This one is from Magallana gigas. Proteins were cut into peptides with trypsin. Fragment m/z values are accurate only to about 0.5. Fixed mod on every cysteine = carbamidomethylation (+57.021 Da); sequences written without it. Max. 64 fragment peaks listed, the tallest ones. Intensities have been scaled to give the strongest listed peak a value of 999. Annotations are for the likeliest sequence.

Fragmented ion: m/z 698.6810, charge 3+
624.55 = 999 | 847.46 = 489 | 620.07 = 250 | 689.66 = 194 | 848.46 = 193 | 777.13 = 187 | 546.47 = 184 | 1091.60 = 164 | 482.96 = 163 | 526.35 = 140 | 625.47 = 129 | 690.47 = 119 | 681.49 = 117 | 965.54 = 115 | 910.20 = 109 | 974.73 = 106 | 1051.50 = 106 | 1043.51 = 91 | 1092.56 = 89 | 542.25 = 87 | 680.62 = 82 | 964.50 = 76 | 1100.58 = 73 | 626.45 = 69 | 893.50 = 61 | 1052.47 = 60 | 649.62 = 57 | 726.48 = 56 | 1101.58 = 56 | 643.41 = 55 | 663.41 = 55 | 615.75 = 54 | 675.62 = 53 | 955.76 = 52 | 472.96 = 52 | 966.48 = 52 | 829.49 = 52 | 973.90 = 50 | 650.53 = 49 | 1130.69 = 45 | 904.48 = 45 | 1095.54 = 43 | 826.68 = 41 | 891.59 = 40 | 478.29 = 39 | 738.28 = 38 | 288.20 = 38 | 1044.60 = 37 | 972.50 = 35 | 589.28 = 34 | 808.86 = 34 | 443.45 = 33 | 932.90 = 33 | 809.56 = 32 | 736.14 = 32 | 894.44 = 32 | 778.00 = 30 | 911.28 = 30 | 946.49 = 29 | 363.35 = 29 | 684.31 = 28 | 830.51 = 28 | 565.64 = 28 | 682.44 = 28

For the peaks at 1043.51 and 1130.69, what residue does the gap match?
Gap of 87.18 observed, consistent with residue mass 87.03 for serine (S).

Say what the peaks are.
{"363.35": "y3", "478.29": "y4", "482.96": "y8 2+", "526.35": "y9 2+", "542.25": "b5", "624.55": "y11 2+", "643.41": "b6", "777.13": "y14 2+", "826.68": "y15 2+", "829.49": "b8-H2O", "830.51": "b8-H2O 13C", "847.46": "b8", "848.46": "b8 13C", "910.20": "b17 2+", "964.50": "y8", "1043.51": "b10", "1044.60": "b10 13C", "1051.50": "y9", "1052.47": "y9 13C", "1130.69": "b11"}

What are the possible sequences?
AIEEVTGFPVSPELFDSKE (99%)

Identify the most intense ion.
m/z 624.55 is assigned as y11 2+, that is, the last 11 residues (PVSPELFDSKE), charge 2+.

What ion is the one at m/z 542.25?
The peak at m/z 542.25 comes from b5, that is, the first 5 residues (AIEEV), charge 1+.

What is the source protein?
Peptidyl-prolyl cis-trans isomerase-like 6 (CGI_10024382, K1PZV7), residues 909 to 927.

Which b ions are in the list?
b5, b6, b8, b10, b11 and b17.